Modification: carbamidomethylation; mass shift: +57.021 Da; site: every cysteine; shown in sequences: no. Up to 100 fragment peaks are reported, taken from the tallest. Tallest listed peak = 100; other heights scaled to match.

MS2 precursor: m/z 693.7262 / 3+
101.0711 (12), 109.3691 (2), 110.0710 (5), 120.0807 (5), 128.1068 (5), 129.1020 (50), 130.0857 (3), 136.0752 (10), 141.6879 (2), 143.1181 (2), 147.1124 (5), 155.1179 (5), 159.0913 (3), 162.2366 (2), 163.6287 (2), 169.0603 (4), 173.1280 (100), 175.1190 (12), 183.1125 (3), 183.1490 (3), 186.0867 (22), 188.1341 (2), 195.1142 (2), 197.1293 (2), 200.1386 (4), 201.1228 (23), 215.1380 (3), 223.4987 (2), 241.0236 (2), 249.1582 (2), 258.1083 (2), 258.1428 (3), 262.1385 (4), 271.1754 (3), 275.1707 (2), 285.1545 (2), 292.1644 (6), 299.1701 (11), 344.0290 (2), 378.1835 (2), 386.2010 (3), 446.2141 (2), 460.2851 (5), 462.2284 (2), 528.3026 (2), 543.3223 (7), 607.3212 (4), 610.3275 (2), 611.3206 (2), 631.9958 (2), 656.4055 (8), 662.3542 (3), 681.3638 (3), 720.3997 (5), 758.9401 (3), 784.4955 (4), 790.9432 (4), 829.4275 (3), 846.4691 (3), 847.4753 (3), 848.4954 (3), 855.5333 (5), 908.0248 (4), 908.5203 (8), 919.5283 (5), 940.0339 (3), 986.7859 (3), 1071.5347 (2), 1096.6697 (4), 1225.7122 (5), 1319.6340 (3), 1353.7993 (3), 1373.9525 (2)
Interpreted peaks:
101.0711: imm. Q
136.0752: imm. Y
173.1280: a2
175.1190: y1
183.1125: b2-H2O
186.0867: int. GQ
197.1293: int. TL-H2O
200.1386: int. AK
201.1228: b2
215.1380: int. TL
258.1083: int. EQ
258.1428: b3
271.1754: y2-NH3
285.1545: int. VGQ
292.1644: int. YK
299.1701: int. GQL
386.2010: b4
460.2851: y4
462.2284: int. GQLY
543.3223: y5-CH4SO
607.3212: y5
656.4055: y6-CH4SO
662.3542: b6
720.3997: y6
758.9401: y13-CH4SO++
784.4955: y7-CH4SO
790.9432: y13++
847.4753: y14++
848.4954: y7
855.5333: y8-CH4SO
908.0248: y16-CH4SO++
908.5203: y16-CH4SO++ isotope
919.5283: y8
940.0339: y16++
1225.7122: y11-CH4SO
Assignment: TVGQLYKEQLAKLM[Oxidation]ATLR
Assignment confidence: 99%
Mods: oxidation on M14
Molecular formula: C92H159N25O27S
Theoretical neutral mass: 2078.1558 Da
Bond coverage: 11 of 17
Protein's organism: Mus musculus
Neutral mass: 2078.157 Da
Residues the ladder does not order: T1-V2, K7-L10, A15-L17

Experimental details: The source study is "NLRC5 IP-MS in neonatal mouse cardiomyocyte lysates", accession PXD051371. Sample from Mus musculus. Protein cleavage by trypsin. The fragmentation method was HCD, and the measurements were made on Q Exactive HF.